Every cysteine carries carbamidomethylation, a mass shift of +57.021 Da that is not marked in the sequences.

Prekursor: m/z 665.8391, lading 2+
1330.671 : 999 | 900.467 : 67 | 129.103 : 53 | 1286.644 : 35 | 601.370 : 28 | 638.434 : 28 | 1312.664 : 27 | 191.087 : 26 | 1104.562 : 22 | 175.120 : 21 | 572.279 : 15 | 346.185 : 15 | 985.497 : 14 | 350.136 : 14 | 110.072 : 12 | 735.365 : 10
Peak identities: y1 +R = 175.12 | y4 +GGG = 346.19 | y6 +PE = 572.28 | y9 +TAR = 900.47 | b9 = 985.50 | p = 1330.67
Possible identities:
1. ITTDTARPEGGGR | 90%
Elemental formula: C53H91N19O21
Precursor mass error: -0.0 ppm
Explained intensity: 82%
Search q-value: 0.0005
Protein: DUF3017 domain-containing protein (SRIMR7_15405, A0ABY3YZS8)

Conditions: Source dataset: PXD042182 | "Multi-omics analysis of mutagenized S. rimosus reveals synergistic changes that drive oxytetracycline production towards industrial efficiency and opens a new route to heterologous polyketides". Source organism: Streptomyces rimosus subsp. rimosus. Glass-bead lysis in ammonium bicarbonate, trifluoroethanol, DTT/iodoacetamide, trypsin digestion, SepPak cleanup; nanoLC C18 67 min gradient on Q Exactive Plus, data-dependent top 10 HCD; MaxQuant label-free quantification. The sample: material: cells. Enzyme used for proteolysis: trypsin. Charge deconvolution was applied to those fragments whose charge was readable.